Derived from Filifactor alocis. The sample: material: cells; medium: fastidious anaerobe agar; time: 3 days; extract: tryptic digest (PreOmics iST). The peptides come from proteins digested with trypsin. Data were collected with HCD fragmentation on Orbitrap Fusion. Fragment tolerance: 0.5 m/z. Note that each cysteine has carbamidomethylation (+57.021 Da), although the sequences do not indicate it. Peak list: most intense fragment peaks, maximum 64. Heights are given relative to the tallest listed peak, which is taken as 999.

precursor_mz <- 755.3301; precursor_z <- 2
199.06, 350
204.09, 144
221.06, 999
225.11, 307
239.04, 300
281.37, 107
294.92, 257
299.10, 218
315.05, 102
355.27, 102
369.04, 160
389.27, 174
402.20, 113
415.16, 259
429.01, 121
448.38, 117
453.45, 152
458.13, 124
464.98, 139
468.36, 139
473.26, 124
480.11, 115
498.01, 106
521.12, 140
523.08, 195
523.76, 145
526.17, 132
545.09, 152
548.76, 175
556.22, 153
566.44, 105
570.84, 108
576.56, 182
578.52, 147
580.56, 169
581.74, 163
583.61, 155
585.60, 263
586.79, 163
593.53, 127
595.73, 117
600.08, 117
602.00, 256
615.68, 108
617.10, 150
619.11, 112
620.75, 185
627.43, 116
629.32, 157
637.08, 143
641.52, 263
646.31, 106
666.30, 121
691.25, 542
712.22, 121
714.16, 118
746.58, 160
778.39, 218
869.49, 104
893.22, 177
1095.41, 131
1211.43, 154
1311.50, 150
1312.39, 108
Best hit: PTTDTTDSGSVEDGK - firm
Chemical formula: C59H96N16O30
Theoretical neutral mass: 1508.6478 Da
Precursor mass error: -1.4 ppm
Share of listed intensity explained: 21%
Organism: Filifactor alocis
Precursor neutral mass: 1508.646 Da
Order taken from the database: P1-T2, T3-D4, G9-D13, G14-K15
Assigned peaks: b(2) = 199.06; y(2) = 204.09; b(4) = 415.16; y(7) = 691.25; b(7)-18 = 714.16; p-18^2+ = 746.58; y(8) = 778.39; y(9) = 893.22; y(11) = 1095.41; y(13) = 1311.50; y(13) isotope = 1312.39